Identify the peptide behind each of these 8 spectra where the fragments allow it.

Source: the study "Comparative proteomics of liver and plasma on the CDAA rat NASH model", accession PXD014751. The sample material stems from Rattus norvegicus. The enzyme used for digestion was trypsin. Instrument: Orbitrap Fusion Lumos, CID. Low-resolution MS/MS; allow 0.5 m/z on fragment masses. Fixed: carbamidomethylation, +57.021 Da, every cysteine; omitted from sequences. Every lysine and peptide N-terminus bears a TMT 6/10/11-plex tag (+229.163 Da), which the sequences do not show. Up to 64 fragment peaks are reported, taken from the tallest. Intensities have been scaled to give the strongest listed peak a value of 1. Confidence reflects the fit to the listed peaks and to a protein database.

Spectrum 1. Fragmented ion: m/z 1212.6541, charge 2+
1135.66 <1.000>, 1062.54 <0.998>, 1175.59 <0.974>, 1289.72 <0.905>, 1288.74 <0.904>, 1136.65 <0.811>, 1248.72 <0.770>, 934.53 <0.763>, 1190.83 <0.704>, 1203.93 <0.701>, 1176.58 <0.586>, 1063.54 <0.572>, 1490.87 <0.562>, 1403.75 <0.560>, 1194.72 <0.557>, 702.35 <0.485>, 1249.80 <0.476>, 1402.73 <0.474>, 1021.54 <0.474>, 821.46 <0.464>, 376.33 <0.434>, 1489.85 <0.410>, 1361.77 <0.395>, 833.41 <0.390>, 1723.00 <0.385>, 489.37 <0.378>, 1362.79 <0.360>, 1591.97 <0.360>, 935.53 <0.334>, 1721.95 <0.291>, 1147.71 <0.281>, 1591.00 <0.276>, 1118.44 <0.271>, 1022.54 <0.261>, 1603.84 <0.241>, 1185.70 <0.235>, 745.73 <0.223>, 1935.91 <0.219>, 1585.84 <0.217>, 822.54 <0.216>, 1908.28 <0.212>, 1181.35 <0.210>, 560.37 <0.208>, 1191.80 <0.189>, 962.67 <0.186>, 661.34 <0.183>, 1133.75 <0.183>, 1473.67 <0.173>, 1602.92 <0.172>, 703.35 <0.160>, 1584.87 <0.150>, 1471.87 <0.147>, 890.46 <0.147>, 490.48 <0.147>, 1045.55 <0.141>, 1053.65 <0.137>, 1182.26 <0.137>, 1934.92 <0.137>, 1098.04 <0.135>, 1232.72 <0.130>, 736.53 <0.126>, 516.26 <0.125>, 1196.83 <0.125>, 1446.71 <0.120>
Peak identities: y1 +K (376.33), y2 +I (489.37), y3 +A (560.37), y4 +T (661.34), y5 +C (821.46), y6 +L (934.53), y7 +S (1021.54), y8 +N (1135.66), y9 +L (1248.72), y10 +L (1361.77), y11 +Q (1489.85), y11^2 (745.73), y12 +T (1591.00), y13 +M (1721.95), b4 (516.26), b6 +GE (702.35), b7 +M (833.41), b9 +TQ (1062.54), b10 +L (1175.59), b11 +L (1288.74), b12 +N (1402.73), b14 +SL (1602.92), b17 +CTA (1934.92), y11-H2O (1471.87), y11-H2O^2 (736.53), b9-NH3 (1045.55), b14-H2O (1584.87), b14-NH3 (1585.84), y2+i (490.48), b6+i (703.35), y5+i (822.54), y6+i (935.53), y7+i (1022.54), b9+i (1063.54), y8+i (1136.65), b10+i (1176.58), y9+i (1249.80), b11+i (1289.72), y10+i (1362.79), y13+i (1723.00)
Peptide: AGGTGEMTQLLNSLCTAIK as its M+1 isotope - 99%
Calculated monoisotopic mass: 2422.2966 Da
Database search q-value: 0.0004
Protein: Fructose-1,6-bisphosphatase 1 (Fbp1, P19112)
Protein's organism: Rattus norvegicus

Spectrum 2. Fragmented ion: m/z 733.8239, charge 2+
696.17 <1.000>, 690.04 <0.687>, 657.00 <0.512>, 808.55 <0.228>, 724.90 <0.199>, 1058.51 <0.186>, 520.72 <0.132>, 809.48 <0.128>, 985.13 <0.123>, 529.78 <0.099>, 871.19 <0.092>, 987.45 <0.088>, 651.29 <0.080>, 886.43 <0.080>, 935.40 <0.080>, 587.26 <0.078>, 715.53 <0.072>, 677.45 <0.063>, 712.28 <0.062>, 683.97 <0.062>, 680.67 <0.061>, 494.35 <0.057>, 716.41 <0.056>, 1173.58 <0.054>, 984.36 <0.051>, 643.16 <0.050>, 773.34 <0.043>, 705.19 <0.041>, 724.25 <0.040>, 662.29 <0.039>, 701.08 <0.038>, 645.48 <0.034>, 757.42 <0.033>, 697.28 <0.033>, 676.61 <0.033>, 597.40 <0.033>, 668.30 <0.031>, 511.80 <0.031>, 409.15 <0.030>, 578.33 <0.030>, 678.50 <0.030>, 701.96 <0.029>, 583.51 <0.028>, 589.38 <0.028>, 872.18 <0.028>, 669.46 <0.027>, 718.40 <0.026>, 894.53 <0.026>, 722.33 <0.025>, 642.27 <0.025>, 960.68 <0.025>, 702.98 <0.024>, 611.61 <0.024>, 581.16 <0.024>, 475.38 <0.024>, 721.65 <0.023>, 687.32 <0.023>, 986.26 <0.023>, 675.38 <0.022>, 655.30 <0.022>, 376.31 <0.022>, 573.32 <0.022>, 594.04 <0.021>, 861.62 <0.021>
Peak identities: y3 +DQF (409.15), y5 +TA (581.16), b3 +YGF (597.40), b4 +C (757.42), b5 +E (886.43), b6 +T (987.45), b7 +A (1058.51), b8 +D (1173.58), parent-H2O^2 (724.90)
Peptide: YGFCETADQF - 85%
Calculated monoisotopic mass: 1465.6387 Da
Mass error: -3.7 ppm
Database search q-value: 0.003
Specificity: one end was not made by the enzyme

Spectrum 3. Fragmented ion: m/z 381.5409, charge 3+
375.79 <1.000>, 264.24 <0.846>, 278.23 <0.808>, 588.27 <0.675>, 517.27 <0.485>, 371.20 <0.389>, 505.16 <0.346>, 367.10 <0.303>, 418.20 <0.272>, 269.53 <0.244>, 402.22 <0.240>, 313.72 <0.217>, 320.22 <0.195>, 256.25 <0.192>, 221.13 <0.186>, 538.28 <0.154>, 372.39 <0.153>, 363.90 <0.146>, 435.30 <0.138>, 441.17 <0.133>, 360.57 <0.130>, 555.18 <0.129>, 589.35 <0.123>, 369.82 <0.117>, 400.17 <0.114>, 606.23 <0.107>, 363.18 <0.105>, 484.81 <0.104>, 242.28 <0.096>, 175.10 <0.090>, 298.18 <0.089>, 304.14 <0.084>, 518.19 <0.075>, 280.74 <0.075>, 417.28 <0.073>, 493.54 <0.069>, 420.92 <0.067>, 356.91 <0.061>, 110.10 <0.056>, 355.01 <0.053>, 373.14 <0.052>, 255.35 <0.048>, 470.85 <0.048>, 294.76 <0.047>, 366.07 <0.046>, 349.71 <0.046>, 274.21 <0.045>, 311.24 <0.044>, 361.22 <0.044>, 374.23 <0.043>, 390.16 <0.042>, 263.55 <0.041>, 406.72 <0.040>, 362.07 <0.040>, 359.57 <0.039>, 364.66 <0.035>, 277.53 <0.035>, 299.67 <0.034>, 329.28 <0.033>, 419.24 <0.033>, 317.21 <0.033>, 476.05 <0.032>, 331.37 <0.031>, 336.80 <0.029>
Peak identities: y1 +R (175.10), y2 +V (274.21), y3 +Q (402.22), y4 +D (517.27), y5 +A (588.27), y5^2 (294.76), y6^2 +H (363.18), b1 +S (317.21), b2 +T (418.20), b3 +H (555.18), b3^2 (278.23), b4^2 +A (313.72), b5^2 +D (371.20), b6^2 +Q (435.30), b7^2 +V (484.81), b2-H2O (400.17), parent-H2O^3 (375.79), imm. H (110.10), b2+i (419.24), y4+i (518.19), y5+i (589.35)
Peptide: STHADQVR - 99%
Calculated monoisotopic mass: 1141.6043 Da
Mass error: -3.0 ppm
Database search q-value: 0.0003
Specificity: one end was not made by the enzyme

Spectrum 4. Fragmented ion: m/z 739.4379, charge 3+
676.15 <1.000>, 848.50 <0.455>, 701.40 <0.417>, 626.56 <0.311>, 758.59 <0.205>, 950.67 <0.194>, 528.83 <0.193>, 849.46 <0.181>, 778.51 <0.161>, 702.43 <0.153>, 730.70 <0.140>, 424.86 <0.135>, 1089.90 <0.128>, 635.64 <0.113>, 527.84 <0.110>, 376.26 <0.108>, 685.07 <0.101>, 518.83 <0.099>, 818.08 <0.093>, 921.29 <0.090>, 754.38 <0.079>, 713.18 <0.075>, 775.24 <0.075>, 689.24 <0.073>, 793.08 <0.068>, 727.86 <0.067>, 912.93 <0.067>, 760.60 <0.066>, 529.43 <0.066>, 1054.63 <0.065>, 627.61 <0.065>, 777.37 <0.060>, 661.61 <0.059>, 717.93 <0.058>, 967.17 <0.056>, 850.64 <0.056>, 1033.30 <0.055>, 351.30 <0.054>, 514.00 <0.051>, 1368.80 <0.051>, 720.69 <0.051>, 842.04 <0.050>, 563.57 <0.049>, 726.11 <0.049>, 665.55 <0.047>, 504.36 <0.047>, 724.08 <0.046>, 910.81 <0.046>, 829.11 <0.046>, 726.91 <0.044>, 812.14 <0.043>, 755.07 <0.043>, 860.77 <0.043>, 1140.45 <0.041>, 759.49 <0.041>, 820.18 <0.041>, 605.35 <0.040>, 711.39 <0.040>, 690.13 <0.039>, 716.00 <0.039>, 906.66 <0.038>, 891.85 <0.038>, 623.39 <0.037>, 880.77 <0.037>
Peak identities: y1 +K (376.26), y4 +PEV (701.40), y5 +F (848.50), y5^2 (424.86), b7 (1054.63), b7^2 (527.84), b9^2 +QS (635.64), b10 +V (1368.80), b10^2 (685.07), b11^2 +F (758.59), b7-H2O^2 (518.83), b9-H2O^2 (626.56), b10-H2O^2 (676.15), b14^2 or y14-H2O^2 (921.29), y4+i (702.43), y5+i (849.46)
Peptide: QLLQQTIQSVFPEVK - 70%

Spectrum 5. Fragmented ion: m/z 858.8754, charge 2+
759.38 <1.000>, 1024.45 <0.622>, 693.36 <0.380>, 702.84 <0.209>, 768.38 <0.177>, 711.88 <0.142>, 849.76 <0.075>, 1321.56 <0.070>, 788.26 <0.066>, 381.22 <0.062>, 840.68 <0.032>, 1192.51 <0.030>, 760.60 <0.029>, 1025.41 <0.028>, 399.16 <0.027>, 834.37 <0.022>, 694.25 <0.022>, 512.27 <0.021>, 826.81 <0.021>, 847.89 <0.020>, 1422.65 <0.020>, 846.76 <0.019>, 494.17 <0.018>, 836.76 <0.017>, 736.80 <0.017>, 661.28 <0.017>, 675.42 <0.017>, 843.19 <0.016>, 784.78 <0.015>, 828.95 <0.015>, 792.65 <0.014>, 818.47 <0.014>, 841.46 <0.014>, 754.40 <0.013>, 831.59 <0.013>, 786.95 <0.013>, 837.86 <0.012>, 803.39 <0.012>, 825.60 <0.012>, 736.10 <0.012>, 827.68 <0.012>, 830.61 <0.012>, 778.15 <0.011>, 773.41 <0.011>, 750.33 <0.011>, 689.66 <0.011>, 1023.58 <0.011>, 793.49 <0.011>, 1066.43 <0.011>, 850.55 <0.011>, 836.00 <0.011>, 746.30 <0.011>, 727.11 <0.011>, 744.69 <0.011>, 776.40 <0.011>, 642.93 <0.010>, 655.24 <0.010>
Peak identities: y6 (693.36), b6 (1024.45), b8 +PA (1192.51), b9 +E (1321.56), parent-H2O^2 (849.76), y6+i (694.25), b6+i (1025.41)
Peptide: MECCDVPAETLY - 90%
Calculated monoisotopic mass: 1715.7408 Da
Mass error: -2.6 ppm
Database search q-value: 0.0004
Protein: StAR-related lipid transfer domain containing 10 (Stard10, Q5BJN1)
Protein's organism: Rattus norvegicus
Specificity: one end was not made by the enzyme

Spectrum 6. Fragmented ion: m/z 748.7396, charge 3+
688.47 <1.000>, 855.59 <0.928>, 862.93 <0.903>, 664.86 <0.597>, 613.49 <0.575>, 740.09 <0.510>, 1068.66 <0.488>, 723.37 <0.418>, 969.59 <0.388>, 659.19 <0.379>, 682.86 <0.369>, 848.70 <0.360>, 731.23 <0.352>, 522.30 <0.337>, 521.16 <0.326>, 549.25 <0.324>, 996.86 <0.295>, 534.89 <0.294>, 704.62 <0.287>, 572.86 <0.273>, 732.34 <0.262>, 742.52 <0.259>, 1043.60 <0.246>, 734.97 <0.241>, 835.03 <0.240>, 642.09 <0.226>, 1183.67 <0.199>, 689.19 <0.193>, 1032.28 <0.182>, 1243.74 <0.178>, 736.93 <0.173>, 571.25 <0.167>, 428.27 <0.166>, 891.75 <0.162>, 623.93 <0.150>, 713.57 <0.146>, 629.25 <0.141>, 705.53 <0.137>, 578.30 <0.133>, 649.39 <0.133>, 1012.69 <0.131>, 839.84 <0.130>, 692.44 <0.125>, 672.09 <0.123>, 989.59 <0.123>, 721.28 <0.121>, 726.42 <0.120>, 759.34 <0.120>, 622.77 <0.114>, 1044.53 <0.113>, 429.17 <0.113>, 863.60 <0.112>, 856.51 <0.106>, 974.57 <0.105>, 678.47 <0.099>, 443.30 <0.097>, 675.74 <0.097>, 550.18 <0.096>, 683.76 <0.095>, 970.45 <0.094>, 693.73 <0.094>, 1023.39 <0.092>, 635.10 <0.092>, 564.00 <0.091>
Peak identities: y5 (549.25), y7 +PL (759.34), b3 +IDL (571.25), b8 (1043.60), b9^2 +T (572.86), b10 +V (1243.74), b14^2 (848.70), b17^2 +PQA (996.86), b18^2 +A (1032.28), b9-H2O^2 (564.00), b10-H2O^2 (613.49), y5+i (550.18), b8+i (1044.53)
Peptide: IDLTTNGVTVNQPLPQAAY - 85%
Calculated monoisotopic mass: 2243.2001 Da
Mass error: -1.4 ppm
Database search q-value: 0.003
Protein: Olfactomedin 4 (Olfm4, D3ZMI6)
Protein's organism: Rattus norvegicus
Specificity: one end was not made by the enzyme

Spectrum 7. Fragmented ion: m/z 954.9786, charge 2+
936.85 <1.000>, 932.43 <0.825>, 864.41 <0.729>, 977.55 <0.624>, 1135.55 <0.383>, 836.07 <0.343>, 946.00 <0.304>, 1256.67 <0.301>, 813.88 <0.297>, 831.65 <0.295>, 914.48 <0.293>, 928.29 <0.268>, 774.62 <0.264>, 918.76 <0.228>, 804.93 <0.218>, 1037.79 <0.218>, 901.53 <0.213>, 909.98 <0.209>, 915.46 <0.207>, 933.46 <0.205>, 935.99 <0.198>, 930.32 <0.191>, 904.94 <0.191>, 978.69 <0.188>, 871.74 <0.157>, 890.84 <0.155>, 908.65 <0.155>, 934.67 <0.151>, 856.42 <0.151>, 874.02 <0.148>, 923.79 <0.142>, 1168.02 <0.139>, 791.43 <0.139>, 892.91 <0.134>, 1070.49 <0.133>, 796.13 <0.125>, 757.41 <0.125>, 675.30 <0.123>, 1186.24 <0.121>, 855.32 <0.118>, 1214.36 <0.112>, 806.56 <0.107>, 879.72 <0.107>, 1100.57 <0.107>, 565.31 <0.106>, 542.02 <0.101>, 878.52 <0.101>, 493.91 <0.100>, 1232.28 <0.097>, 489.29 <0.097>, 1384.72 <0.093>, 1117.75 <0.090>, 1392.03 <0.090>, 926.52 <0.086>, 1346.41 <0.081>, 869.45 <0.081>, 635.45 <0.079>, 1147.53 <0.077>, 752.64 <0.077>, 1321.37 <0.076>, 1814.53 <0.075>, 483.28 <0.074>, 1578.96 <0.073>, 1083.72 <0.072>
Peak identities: y9 (977.55), y11 +GT (1135.55), b4 (675.30), b5 +V (774.62), b6 +G (831.65), b7 +T (932.43), b11 (1256.67), b12 +Q (1384.72), y5-H2O (635.45), b7-H2O (914.48), parent-H2O^2 (946.00), b7-H2O+i (915.46), b7+i (933.46), y9+i (978.69)
Peptide: GDWSVGTPGGIQEITY - 90%
Calculated monoisotopic mass: 1907.9468 Da
Mass error: -2.2 ppm
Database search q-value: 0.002
Protein: Far upstream element binding protein 3 (Fubp3, G3V829)
Protein's organism: Rattus norvegicus
Specificity: one end was not made by the enzyme

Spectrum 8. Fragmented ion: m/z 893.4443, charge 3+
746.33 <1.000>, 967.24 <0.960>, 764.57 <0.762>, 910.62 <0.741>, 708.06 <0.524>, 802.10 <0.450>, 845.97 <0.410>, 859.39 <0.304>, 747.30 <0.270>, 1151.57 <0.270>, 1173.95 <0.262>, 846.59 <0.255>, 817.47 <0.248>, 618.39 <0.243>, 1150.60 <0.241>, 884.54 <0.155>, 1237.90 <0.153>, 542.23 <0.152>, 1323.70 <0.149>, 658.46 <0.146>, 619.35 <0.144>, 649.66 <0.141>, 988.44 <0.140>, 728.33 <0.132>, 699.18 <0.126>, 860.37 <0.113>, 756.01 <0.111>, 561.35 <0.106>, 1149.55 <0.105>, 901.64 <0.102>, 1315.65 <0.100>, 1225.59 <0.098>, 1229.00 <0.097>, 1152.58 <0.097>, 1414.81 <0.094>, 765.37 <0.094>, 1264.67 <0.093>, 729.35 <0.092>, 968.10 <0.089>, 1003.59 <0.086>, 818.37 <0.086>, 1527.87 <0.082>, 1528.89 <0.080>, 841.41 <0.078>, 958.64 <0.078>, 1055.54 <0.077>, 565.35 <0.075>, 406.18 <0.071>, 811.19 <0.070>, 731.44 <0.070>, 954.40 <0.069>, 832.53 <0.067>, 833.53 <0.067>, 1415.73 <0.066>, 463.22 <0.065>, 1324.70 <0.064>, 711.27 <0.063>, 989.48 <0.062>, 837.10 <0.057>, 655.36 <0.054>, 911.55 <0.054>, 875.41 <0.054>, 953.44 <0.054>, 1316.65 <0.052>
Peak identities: y6 (746.33), y7 +L (859.39), y8 +E (988.44), y9 +Y (1151.57), y10 +L (1264.67), b5 (817.47), b8^2 +PNT (565.35), b10 +GE (1315.65), b10^2 (658.46), b11 +V (1414.81), b11^2 (708.06), b12 +L (1527.87), b12^2 (764.57), b13^2 +Y (845.97), b14^2 +E (910.62), b15^2 +L (967.24), b19^2 (1173.95), b20^2 +Q (1237.90), y6-H2O (728.33), y7-H2O (841.41), b13-H2O^2 (837.10), b14-H2O^2 (901.64), y6+i (747.30), b5+i (818.37), y7+i (860.37), y8+i (989.48), y9+i (1152.58), b10+i (1316.65), b11+i (1415.73), b12+i (1528.89)
Peptide: ILCSNPNTGEVLYELPTNTQW - 90%
Calculated monoisotopic mass: 2677.3261 Da
Mass error: -5.6 ppm
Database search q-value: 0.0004
Protein: Protein transport protein Sec31A (Sec31a, Q9Z2Q1)
Protein's organism: Rattus norvegicus
Specificity: one end was not made by the enzyme